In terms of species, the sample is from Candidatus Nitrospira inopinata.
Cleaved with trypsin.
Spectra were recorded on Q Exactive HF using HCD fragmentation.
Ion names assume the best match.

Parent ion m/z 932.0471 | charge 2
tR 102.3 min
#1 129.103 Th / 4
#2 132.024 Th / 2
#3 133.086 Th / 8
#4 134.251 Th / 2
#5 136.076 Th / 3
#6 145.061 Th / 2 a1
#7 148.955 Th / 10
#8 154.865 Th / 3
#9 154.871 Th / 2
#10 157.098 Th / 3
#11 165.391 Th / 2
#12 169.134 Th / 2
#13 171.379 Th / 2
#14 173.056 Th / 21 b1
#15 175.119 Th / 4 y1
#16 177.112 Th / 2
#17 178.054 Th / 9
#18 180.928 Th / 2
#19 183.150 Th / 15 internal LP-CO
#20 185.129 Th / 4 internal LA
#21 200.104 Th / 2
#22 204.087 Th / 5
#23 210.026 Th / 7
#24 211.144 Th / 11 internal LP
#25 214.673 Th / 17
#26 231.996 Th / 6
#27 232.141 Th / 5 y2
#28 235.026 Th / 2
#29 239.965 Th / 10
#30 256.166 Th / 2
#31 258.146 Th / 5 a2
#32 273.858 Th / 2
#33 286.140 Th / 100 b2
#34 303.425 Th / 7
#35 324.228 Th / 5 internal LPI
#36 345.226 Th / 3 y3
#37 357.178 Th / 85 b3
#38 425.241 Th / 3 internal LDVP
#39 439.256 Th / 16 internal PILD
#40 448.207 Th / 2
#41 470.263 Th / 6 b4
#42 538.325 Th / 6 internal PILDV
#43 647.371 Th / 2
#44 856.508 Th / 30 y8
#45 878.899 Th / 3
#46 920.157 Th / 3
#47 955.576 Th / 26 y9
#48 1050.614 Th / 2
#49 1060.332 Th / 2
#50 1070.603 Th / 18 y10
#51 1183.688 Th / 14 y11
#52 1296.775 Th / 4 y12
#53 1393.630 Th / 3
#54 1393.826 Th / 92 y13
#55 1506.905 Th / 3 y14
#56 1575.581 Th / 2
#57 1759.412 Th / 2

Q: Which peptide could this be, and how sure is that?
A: [Carbamyl]-ELALPILDVPLMAVIGR - strong

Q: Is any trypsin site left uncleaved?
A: Missed cleavages: none.